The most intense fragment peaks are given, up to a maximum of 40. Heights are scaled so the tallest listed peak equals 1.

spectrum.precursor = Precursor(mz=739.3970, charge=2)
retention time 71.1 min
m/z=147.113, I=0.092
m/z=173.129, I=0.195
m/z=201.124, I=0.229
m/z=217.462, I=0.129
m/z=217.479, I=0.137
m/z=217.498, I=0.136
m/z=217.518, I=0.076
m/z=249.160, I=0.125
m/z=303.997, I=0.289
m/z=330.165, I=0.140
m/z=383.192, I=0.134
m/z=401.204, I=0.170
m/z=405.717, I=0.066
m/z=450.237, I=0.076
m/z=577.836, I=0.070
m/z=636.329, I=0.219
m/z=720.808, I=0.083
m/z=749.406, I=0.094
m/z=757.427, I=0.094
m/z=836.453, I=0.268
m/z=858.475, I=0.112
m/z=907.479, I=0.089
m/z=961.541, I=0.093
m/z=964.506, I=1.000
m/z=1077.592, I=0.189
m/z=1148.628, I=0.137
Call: SLEALGASLSVTSSR
Confidence: confident, 99%
PTMs: none | Precursor mass error: +0.7 ppm | Matched intensity: 66% | Backbone bonds with an ion: 9 of 14 | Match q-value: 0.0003 | Protein match: Ubiquinol-cytochrome c reductase core protein 2a (uqcrc2a, F1QJE0) | Location: 109-123 | Organism: Danio rerio | Measured neutral mass: 1476.779 Da
Peak labels:
m/z=147.113, I=0.092 = ?
m/z=173.129, I=0.195 = a2+
m/z=201.124, I=0.229 = b2+
m/z=217.462, I=0.129 = ?
m/z=217.479, I=0.137 = ?
m/z=217.498, I=0.136 = ?
m/z=217.518, I=0.076 = ?
m/z=249.160, I=0.125 = ?
m/z=303.997, I=0.289 = ?
m/z=330.165, I=0.140 = b3+
m/z=383.192, I=0.134 = b4-H2O+
m/z=401.204, I=0.170 = b4+
m/z=405.717, I=0.066 = ?
m/z=450.237, I=0.076 = y4+
m/z=577.836, I=0.070 = ?
m/z=636.329, I=0.219 = y6+
m/z=720.808, I=0.083 = ?
m/z=749.406, I=0.094 = y7+
m/z=757.427, I=0.094 = ?
m/z=836.453, I=0.268 = y8+
m/z=858.475, I=0.112 = ?
m/z=907.479, I=0.089 = y9+
m/z=961.541, I=0.093 = ?
m/z=964.506, I=1.000 = y10+
m/z=1077.592, I=0.189 = y11+
m/z=1148.628, I=0.137 = y12+

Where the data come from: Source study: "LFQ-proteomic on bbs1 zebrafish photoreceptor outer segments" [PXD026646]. Organism: Danio rerio. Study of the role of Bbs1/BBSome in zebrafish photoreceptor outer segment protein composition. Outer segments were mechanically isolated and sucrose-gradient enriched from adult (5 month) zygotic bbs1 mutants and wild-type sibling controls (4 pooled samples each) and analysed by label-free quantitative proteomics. The sample: material: photoreceptor outer segments (retina); genotype: wild type sibling; time: adult, 5 months; extract: sucrose gradient enriched outer segments. The proteins were cleaved with trypsin. Mass spectrometer Q Exactive HF, fragmentation HCD.